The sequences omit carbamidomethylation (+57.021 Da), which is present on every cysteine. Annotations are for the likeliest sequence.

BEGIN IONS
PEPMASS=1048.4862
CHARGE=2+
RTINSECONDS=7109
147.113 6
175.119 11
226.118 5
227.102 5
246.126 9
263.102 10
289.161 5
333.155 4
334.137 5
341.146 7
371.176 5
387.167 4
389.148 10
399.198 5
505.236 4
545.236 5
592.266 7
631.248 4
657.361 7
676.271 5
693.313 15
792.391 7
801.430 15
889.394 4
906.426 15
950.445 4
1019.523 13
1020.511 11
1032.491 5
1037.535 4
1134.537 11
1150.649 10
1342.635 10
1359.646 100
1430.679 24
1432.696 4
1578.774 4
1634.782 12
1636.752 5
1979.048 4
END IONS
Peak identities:
  175.119 y1
  289.161 y2
  505.236 y4
  592.266 y5
  693.313 y6
  792.391 y7
  906.426 y8
  1019.523 y9
  1134.537 y10
  1359.646 y12
  1430.679 y13
  1634.782 y15
  263.102 b2
  334.137 b3
  889.394 y8-NH3
  1342.635 y12-NH3
  226.118 int(PQ)
  333.155 int(QGF)
  341.146 int(PQD)
Peptide call: FDAQGFAPQDINVTSSENR [0.99]
Share of listed intensity explained: 67% | Bonds covered: 14 of 18 | Precursor neutral mass: 2094.958 Da

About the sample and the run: The sample was obtained from Schistosoma mansoni. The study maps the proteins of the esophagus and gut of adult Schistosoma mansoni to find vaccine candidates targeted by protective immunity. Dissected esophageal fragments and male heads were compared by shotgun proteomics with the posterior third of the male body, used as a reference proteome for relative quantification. Recorded for this sample: material: male posterior third (back end); time: adult, 45 days after mouse infection; sex: male. The proteins underwent trypsin digestion.